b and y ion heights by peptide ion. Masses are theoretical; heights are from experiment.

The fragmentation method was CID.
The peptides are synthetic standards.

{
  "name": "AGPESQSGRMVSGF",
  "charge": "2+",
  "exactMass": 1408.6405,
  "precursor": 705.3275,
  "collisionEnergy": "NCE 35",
  "m_z": [223.108, 226.119, 310.140, 355.161, 377.189, 409.208, 435.707, 442.193, 501.227, 528.251, 540.249, 550.761, 570.252, 592.772, 594.277, 622.788, 641.298, 657.284, 669.809, 696.350, 714.305, 753.371, 840.403, 870.406, 968.462, 1001.447, 1055.494, 1100.515, 1184.536, 1187.547, 1244.569, 1281.589],
  "relInt": [3, 1, 21, 6, 1, 5, 4, 6, 17, 4, 9, 32, 9, 1, 53, 34, 100, 6, 9, 61, 1, 23, 38, 17, 16, 19, 22, 88, 2, 3, 1, 1],
  "ann": ["y2", "b3", "y3", "b4", "y7++", "y4", "b9++", "b5", "b10++", "y10++", "y5", "b11++", "b6", "y11++", "b12++", "b13++", "y12++", "b7", "y13++", "y6", "b8", "y7", "y8", "b9", "y9", "b10", "y10", "b11", "y11", "b12", "b13", "y12"]
}

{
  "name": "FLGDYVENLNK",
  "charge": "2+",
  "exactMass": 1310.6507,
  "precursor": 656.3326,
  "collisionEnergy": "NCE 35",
  "m_z": [261.156, 261.160, 318.181, 358.701, 374.240, 433.208, 440.232, 488.283, 526.256, 582.798, 596.271, 617.325, 695.340, 716.394, 824.383, 879.457, 938.425, 994.484, 1051.505, 1051.510, 1164.589, 1165.552],
  "relInt": [23, 23, 3, 1, 4, 12, 1, 14, 2, 7, 11, 28, 13, 26, 8, 23, 2, 7, 100, 100, 2, 5],
  "ann": ["y2", "b2", "b3", "y6++", "y3", "b4", "y7++", "y4", "y9++", "y10++", "b5", "y5", "b6", "y6", "b7", "y7", "b8", "y8", "y9", "b9", "y10", "b10"]
}

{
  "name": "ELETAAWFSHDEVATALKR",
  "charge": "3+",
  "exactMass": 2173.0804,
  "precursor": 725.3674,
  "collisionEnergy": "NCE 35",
  "m_z": [243.134, 244.171, 294.695, 303.214, 330.214, 372.177, 379.748, 416.298, 444.269, 473.224, 487.335, 544.261, 570.312, 586.772, 588.383, 613.828, 615.298, 659.420, 687.362, 708.807, 758.341, 758.488, 801.378, 815.920, 844.384, 851.439, 879.902, 887.531, 901.963, 936.444, 966.484, 1000.492, 1002.558, 1023.026, 1139.617, 1172.537, 1226.649, 1287.564, 1373.717, 1416.607, 1515.675],
  "relInt": [3, 2, 1, 3, 4, 3, 4, 5, 2, 3, 7, 7, 10, 5, 14, 23, 10, 26, 66, 22, 7, 7, 6, 100, 6, 41, 7, 3, 49, 6, 57, 4, 7, 5, 1, 1, 1, 1, 1, 1, 1],
  "ann": ["b2", "y4++", "y5++", "y2", "y6++", "b3", "y7++", "y3", "y8++", "b4", "y4", "b5", "y10++", "b10++", "y5", "y11++", "b6", "y6", "y12++", "b12++", "b13++", "y7", "b7", "y14++", "b15++", "y15++", "b16++", "y8", "y16++", "b17++", "y17++", "b18++", "y9", "y18++", "y10", "b10", "y11", "b11", "y12", "b12", "b13"]
}

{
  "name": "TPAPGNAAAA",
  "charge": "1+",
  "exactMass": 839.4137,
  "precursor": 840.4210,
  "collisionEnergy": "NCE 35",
  "m_z": [270.145, 303.166, 367.198, 417.209, 424.219, 474.231, 538.262, 571.283, 609.299, 642.321, 680.336, 739.373, 751.373],
  "relInt": [1, 1, 1, 1, 1, 1, 5, 100, 10, 34, 17, 4, 20],
  "ann": ["b3", "y4", "b4", "y5", "b5", "y6", "b6", "y7", "b7", "y8", "b8", "y9", "b9"]
}

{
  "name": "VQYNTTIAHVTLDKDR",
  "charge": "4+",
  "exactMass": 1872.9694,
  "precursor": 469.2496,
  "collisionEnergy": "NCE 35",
  "m_z": [140.085, 175.119, 209.624, 216.122, 228.134, 249.805, 267.138, 290.146, 328.514, 352.193, 374.203, 389.888, 391.198, 418.241, 423.570, 423.738, 457.253, 492.267, 495.267, 505.241, 514.762, 527.786, 528.951, 533.268, 564.296, 567.293, 584.328, 592.308, 606.288, 634.852, 646.352, 671.362, 685.375, 707.336, 728.875, 742.397, 747.400, 792.923, 820.420, 823.928, 846.468, 891.457, 983.527, 1054.564, 1167.648],
  "relInt": [1, 4, 3, 1, 64, 2, 1, 6, 6, 12, 2, 15, 7, 5, 14, 14, 15, 16, 22, 3, 1, 71, 11, 5, 1, 3, 55, 54, 5, 58, 3, 2, 100, 4, 3, 25, 7, 1, 1, 1, 2, 1, 1, 1, 1],
  "ann": ["y3+++", "y1", "y3++", "y5+++", "b2", "y6+++", "y4++", "y2", "y8+++", "y9+++", "y6++", "y10+++", "b3", "y3", "y11+++", "y7++", "y12+++", "y8++", "y13+++", "b4", "b9++", "y9++", "b14+++", "y4", "b10++", "b15+++", "y10++", "y15+++", "b5", "y11++", "y5", "b12++", "y12++", "b6", "b13++", "y13++", "y6", "b14++", "b7", "y14++", "y7", "b8", "y8", "y9", "y10"]
}